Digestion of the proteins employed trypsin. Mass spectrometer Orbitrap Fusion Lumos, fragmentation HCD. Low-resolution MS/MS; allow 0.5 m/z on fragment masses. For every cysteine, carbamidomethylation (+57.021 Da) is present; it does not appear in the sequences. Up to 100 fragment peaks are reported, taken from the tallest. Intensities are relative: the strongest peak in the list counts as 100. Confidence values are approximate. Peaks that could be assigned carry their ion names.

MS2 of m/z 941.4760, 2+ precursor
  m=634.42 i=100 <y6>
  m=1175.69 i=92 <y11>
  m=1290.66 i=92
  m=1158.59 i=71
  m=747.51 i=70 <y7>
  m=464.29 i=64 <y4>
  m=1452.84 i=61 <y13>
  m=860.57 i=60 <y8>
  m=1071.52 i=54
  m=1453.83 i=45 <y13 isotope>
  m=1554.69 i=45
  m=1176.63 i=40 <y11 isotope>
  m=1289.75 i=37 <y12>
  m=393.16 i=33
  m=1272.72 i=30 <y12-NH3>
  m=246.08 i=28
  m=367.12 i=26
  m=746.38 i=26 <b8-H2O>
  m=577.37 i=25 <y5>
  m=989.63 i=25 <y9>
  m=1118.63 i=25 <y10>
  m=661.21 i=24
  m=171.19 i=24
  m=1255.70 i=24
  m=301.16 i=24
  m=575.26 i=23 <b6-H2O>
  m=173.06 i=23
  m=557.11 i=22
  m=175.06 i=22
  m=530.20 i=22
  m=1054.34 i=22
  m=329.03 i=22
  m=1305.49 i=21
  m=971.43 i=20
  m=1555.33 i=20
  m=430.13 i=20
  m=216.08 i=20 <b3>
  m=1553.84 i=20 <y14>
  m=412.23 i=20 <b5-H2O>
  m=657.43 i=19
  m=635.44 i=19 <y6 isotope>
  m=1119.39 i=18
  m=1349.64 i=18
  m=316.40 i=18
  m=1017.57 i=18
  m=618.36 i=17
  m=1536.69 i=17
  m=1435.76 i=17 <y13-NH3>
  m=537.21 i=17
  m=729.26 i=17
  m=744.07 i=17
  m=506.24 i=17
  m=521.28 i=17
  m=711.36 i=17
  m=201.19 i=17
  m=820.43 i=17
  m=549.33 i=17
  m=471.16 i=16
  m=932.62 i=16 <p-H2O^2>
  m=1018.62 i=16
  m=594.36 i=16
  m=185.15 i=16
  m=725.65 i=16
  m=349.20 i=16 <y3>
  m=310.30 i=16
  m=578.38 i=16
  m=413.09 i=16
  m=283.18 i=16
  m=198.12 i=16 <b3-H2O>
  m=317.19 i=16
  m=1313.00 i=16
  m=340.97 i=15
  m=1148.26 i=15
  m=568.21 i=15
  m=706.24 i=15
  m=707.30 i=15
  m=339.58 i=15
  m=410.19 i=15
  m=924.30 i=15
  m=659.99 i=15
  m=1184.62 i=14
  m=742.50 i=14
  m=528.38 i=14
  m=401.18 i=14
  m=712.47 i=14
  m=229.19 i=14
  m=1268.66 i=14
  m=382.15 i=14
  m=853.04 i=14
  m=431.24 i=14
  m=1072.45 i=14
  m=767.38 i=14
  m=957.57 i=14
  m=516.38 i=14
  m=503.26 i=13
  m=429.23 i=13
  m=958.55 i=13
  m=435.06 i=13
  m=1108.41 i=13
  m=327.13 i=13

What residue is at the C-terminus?
Lysine [K].

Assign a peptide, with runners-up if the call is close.
#1 AGSITYNGEELLGLDTTK (0.99)